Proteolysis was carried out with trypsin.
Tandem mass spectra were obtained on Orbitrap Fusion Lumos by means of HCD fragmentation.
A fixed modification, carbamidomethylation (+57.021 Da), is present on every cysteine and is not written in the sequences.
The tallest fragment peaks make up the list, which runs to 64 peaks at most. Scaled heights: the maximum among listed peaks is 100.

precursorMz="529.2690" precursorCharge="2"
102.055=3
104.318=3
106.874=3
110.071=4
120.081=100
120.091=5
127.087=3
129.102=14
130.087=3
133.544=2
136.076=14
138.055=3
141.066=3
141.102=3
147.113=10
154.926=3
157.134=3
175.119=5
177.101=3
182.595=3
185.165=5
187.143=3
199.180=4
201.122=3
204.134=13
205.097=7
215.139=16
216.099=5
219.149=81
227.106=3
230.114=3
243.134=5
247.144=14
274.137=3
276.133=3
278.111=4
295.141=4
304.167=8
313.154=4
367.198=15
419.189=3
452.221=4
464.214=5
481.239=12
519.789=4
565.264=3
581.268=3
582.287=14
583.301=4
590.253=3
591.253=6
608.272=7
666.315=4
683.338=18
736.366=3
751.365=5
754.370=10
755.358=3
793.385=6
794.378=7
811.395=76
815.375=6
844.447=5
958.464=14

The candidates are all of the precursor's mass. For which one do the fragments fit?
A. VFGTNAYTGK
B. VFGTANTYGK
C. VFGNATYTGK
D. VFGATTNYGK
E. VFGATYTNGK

D
Matched b and y fragment ions: 7 for A, 9 for B, 7 for C, 11 for D and 9 for E.

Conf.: 99%
What each peak is: y1 147.113, y2 204.134, y3 367.198, y4 481.239, y5 582.287, y6 683.338, y7 754.370, y8 811.395, y9 958.464, b2 247.144, b3 304.167, y1-H2O 129.102, y1-NH3 130.087, y4-NH3 464.214, y5-NH3 565.264, y6-NH3 666.315, y7-H2O 736.366, y8-H2O 793.385, y8-NH3 794.378, a2 219.149, FG-CO internal 177.101, FG internal 205.097, TN internal 216.099, GAT internal 230.114, FGA internal 276.133, imm(F) 120.081, imm(Y) 136.076